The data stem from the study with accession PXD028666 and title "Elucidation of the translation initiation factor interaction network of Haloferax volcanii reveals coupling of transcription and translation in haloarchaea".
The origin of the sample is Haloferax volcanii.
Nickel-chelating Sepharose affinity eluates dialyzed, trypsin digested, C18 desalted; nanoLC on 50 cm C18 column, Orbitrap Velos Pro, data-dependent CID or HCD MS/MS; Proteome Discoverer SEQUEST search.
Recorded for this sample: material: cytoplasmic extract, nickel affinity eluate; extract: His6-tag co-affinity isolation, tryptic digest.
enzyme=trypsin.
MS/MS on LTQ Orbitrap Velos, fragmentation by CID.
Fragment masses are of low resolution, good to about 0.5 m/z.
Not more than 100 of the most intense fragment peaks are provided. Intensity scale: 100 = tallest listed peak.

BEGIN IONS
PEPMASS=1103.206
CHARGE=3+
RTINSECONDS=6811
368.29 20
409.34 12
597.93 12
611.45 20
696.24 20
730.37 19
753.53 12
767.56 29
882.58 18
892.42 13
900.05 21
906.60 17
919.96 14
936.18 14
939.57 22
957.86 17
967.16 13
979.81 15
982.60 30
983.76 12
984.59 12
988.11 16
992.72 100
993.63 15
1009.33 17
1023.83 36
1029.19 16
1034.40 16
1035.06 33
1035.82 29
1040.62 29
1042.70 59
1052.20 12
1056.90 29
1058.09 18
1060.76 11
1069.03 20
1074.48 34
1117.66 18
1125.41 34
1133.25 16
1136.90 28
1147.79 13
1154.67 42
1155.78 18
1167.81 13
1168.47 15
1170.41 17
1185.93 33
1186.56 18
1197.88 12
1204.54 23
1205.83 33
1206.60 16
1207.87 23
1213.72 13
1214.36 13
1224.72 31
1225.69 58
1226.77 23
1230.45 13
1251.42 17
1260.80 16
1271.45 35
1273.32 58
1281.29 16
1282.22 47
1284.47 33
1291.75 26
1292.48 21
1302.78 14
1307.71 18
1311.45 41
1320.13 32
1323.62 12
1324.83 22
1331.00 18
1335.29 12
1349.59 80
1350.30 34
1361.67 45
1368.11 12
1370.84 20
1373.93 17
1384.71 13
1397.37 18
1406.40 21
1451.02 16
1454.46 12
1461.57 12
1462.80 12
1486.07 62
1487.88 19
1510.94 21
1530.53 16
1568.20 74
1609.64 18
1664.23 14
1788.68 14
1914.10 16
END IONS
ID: NGVILATGGLGQ(deam)VYDHTTNAVANTGDGVAMAYR
Posterior probability: 0.65
Other candidates: NGVILATGGLGQVYDHTTN(deam)AVANTGDGVAMAYR, probability 0.20
The fragments leave the site open.
Precursor neutral mass: 3306.596 Da
Annotation (best match): 409.34 = y3 +AYR | 611.45 = y5 +AM | 767.56 = y7 +GV | 882.58 = y8 +D | 939.57 = y9 +G | 1040.62 = y10 +T | 1154.67 = y11 +N | 1225.69 = y12 +A | 1324.83 = y13 +V | 982.60 = y19^2+ | 1291.75 = y25^2+ | 1320.13 = y26^2+ +G | 1370.84 = y27^2+ +T | 1406.40 = y28^2+ +A | 1462.80 = y29^2+ +L | 900.05 = b18^2+ | 992.72 = b20^2+ +NA | 1213.72 = b25^2+ | 1271.45 = b26^2+ +D | 1349.59 = b28^2+ +GV | 1384.71 = b29^2+ +A | 1486.07 = b31^2+ +MA | 1307.71 = y13-17 | 1155.78 = y11 isotope | 1226.77 = y12 isotope